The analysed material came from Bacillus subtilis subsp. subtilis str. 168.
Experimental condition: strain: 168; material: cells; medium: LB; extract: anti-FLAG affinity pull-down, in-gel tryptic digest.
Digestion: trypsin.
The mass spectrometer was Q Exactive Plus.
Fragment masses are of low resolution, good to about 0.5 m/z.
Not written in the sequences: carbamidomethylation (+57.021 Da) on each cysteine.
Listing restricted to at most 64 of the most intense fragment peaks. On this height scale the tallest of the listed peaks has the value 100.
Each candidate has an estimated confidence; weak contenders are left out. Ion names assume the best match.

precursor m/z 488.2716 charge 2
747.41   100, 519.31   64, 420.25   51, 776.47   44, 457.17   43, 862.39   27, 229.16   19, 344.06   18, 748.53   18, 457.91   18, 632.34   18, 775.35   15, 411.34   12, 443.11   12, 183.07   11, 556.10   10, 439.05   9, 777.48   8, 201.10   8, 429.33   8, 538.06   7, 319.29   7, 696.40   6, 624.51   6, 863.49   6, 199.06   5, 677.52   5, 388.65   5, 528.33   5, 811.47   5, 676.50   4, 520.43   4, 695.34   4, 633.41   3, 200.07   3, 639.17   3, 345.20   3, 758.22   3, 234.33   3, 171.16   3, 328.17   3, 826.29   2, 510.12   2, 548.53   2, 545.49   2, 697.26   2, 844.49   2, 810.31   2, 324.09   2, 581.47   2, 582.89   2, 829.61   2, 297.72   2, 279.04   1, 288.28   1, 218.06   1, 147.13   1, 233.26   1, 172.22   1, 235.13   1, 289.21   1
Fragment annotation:
mz,ion
319.29,y3
420.25,y4
519.31,y5
632.34,y6
747.41,y7
862.39,y8
229.16,b2
344.06,b3
457.17,b4
758.22,b7
844.49,y8-H2O
811.47,b8-H2O
528.33,a5
201.10,a2 or y2-NH3
520.43,y5+i
633.41,y6+i
748.53,y7+i
863.49,y8+i
Call: IDDLVTTAK
Confidence in the match: 99%
PTMs: none
Molecular formula: C42H74N10O16
Precursor error: +0.2 ppm
Cleavages seen: 7 of 8
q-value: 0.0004
Residues whose order the peaks leave open: A8-K9